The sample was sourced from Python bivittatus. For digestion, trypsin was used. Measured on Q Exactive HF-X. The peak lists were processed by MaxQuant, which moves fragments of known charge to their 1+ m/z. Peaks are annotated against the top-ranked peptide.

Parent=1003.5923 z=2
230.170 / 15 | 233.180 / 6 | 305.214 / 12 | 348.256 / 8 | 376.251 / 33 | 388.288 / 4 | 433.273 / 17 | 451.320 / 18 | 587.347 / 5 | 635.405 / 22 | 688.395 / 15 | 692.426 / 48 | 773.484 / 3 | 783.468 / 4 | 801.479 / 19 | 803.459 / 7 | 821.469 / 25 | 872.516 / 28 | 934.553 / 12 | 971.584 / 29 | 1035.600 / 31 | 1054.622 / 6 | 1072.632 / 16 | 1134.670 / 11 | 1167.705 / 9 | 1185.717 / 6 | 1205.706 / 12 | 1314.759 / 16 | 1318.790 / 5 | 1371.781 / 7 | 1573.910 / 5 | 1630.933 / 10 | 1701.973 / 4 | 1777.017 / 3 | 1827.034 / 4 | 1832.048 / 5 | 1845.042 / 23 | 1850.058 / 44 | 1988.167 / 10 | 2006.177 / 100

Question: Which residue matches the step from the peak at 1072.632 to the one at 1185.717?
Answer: The difference is 113.085, which corresponds to leucine or isoleucine (L/I), residue mass 113.084.

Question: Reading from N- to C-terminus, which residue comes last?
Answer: Residue: lysine (K).

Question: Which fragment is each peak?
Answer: 305.214 -> intact tag, 348.256 -> a1, 376.251 -> b1, 433.273 -> b2, 451.320 -> y1, 587.347 -> b4, 635.405 -> y3, 688.395 -> b5, 692.426 -> y4, 773.484 -> a6, 783.468 -> b6-H2O, 801.479 -> b6, 803.459 -> y5-H2O, 821.469 -> y5, 872.516 -> b7, 934.553 -> y6, 971.584 -> b8, 1035.600 -> y7, 1054.622 -> b9-H2O, 1072.632 -> b9, 1134.670 -> y8, 1167.705 -> b10-H2O, 1185.717 -> b10, 1205.706 -> y9, 1314.759 -> b11, 1318.790 -> y10, 1371.781 -> b12, 1573.910 -> y13, 1630.933 -> y14, 2006.177 -> precursor

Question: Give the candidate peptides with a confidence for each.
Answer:
#1 [TMTpro]-AGPGTLAVTIEGPSK[TMTpro] (near certain, 99%)

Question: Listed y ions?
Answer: y1, y3, y4, y5, y6, y7, y8, y9, y10, y13 and y14.

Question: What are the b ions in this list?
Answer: b1, b2, b4, b5, b6, b7, b8, b9, b10, b11 and b12.

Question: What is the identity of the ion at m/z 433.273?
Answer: That's b2 at m/z 433.273, in other words the first 2 residues (AG), charge 1+.

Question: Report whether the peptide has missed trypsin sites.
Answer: No missed cleavages.